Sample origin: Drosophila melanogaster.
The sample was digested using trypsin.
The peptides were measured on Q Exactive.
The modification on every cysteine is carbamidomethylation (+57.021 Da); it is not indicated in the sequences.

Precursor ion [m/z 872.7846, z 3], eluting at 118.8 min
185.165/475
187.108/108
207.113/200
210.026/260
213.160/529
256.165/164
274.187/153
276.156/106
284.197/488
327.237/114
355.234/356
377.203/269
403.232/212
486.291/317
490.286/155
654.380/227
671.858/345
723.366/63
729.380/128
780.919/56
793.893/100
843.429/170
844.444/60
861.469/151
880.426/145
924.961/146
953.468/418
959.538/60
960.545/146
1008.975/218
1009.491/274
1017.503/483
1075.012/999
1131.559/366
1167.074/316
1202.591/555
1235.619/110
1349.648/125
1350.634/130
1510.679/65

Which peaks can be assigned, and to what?
274.187 -> y2, 403.232 -> y3, 671.858 -> y12(2+), 729.380 -> y13(2+), 793.893 -> y14(2+), 843.429 -> y15(2+), 924.961 -> y16(2+), 953.468 -> y17(2+), 1017.503 -> y18(2+), 1075.012 -> y19(2+), 1131.559 -> y20(2+), 1167.074 -> y21(2+), 1202.591 -> y22(2+), 213.160 -> b2, 284.197 -> b3, 355.234 -> b4, 490.286 -> y8-H2O(2+), 1008.975 -> y18-NH3(2+), 185.165 -> a2, 327.237 -> a4, 256.165 -> int LAA

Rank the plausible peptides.
#1 VLAAIDQGYVEDSSGNRIPLDEVR, 0.99